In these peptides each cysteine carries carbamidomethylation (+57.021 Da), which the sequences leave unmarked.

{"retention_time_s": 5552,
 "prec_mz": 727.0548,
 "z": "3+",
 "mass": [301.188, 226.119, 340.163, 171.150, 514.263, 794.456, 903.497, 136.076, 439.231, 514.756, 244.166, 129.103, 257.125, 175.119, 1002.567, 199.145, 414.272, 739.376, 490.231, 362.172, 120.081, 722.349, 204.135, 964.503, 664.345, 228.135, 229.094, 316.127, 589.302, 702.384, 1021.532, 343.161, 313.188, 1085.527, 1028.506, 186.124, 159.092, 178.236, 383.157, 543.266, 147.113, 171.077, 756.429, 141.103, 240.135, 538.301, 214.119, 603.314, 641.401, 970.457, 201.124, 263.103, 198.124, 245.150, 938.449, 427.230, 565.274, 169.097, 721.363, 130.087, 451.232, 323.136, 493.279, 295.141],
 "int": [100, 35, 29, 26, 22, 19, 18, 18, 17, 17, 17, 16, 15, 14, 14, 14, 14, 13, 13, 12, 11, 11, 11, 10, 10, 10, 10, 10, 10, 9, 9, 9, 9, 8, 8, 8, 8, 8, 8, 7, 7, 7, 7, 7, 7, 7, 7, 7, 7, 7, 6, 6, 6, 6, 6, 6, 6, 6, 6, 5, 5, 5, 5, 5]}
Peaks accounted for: -
First choice: no peptide assigned

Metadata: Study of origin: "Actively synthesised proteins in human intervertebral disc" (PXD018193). The analysed material came from Homo sapiens. Recorded for this sample: material: nucleus pulposus; treatment: ex vivo explant culture with heavy arginine and lysine in hypoxia (1% oxygen); time: 7 days; medium: arginine- and lysine-free alpha-MEM with 10% dialysed FBS, Arg6 and Lys4. Protease for the digest: trypsin. Data were collected with HCD fragmentation on Orbitrap Fusion Lumos.